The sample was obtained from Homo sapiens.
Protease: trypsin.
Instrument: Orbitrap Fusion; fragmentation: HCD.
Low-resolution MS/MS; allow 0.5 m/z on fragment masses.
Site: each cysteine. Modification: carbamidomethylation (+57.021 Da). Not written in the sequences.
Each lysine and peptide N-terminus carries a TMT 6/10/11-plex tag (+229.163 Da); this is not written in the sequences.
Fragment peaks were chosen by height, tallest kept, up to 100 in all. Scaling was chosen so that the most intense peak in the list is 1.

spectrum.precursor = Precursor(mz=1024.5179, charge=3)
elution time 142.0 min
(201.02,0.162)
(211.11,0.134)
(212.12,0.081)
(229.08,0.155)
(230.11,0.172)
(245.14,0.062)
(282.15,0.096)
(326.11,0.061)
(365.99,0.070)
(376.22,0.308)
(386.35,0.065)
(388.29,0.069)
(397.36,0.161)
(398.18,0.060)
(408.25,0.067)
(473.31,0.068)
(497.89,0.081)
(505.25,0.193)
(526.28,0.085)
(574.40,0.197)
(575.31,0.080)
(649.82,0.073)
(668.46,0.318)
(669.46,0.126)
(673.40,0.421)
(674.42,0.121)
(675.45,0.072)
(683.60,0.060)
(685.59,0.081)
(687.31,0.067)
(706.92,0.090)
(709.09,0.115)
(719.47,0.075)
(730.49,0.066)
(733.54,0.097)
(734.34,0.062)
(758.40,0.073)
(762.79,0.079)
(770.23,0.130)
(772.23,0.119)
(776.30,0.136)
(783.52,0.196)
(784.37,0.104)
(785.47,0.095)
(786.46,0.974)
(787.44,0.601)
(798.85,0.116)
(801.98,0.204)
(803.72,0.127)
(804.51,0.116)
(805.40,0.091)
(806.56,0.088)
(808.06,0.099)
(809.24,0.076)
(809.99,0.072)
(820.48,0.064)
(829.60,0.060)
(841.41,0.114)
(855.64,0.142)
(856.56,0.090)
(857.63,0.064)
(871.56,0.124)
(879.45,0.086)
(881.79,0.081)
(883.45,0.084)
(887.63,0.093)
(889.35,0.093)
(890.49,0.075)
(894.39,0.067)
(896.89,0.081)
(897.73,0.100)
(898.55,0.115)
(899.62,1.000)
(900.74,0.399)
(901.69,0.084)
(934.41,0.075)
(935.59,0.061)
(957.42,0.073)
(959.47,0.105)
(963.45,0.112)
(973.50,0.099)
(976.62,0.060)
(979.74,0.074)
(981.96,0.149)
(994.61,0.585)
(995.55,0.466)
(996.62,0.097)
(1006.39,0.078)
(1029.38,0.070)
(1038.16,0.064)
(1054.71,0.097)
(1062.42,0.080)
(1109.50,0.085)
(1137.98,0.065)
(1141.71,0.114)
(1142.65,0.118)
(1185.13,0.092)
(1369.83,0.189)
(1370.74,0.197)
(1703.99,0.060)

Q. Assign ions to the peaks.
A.
m/z 376.22: y1
m/z 505.25: y2
m/z 668.46: y3
m/z 783.52: y4
m/z 994.61: y6
m/z 497.89: y6^2
m/z 1141.71: y7
m/z 1369.83: y9
m/z 685.59: y9^2
m/z 889.35: y12^2
m/z 981.96: y14^2
m/z 388.29: b2
m/z 574.40: b4
m/z 673.40: b5
m/z 786.46: b6
m/z 899.62: b7
m/z 976.62: y6-H2O
m/z 575.31: b4+i
m/z 669.46: y3+i
m/z 674.42: b5+i
m/z 784.37: y4+i
m/z 787.44: b6+i
m/z 995.55: y6+i
m/z 1370.74: y9+i

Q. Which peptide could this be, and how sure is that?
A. SAGEVLIPLADEYDPMFPNDYEK - 0.99